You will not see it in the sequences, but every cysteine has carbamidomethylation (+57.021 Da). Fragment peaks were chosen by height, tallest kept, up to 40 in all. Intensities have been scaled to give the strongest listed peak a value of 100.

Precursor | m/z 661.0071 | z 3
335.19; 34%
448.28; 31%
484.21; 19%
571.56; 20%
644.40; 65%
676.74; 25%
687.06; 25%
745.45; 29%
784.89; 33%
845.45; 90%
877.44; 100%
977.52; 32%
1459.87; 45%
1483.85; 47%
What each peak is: 335.19 y3 +TSK, 448.28 y4 +I, 644.40 y6 +PV, 745.45 y7 +T, 977.52 y9 +MT, 877.44 y16++
Match: VQSVGEKM[Oxidation]EMTTPVITSK (confidence 65%); alternatively VQSVGEKMEM[Oxidation]TTPVITSK (confidence 25%)
The site of the modification is ambiguous.
Precursor neutral mass: 1979.999 Da

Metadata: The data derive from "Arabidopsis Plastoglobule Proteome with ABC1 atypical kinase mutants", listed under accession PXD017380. Derived from Arabidopsis thaliana. Experimental condition: strain: Col-0; time: 2.5 weeks growth; medium: soil, 16 hour photoperiod. Protease for the digest: trypsin. Acquired on Q Exactive.